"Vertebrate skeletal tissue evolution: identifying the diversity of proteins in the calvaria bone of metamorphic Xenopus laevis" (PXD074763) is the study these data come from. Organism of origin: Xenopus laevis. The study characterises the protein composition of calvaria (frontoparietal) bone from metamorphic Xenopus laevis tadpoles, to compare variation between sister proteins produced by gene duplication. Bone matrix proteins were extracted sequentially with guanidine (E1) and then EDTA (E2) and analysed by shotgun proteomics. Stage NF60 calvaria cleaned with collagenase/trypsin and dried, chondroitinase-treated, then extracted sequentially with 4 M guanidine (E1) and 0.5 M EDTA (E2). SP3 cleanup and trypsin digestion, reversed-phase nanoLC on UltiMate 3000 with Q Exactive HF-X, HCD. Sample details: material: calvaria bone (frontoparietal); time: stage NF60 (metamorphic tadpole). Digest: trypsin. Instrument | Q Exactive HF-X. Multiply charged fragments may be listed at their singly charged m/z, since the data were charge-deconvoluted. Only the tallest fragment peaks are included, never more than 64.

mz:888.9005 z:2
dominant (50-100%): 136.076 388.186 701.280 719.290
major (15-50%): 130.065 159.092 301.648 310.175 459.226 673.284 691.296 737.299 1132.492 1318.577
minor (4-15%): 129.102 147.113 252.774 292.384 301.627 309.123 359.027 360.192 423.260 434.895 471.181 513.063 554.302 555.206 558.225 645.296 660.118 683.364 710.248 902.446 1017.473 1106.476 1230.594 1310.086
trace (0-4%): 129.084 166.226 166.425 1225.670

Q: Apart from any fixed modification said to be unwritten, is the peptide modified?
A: Yes, the peptide is modified: cyclisation to pyroglutamate on the N-terminus.

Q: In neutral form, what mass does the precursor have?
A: The m/z less the proton mass (1.00728), all multiplied by 2, is 1775.786 Da.

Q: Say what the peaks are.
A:
ion	m/z
y1 +K	147.11
y2 +Y	310.18
y3 +I	423.26
y4 +M	554.30
y7 +GYQ	902.45
y8 +D	1017.47
y9 +D	1132.49
y10 +W	1318.58
b3 +[-17.0265]-QIY	388.19
b4 +A	459.23
b5 +W	645.30
y1-18	129.10
a3	360.19
imm Y	136.08
imm W	159.09

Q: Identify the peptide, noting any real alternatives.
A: [-17.0265]-QIYAWDDGYQMIYK
Reliability: confident, 99%

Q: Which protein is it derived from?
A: Olfactomedin-like protein 3 isoform X1 (olfml3.S, A0A1L8H6G3), residues 396 to 409.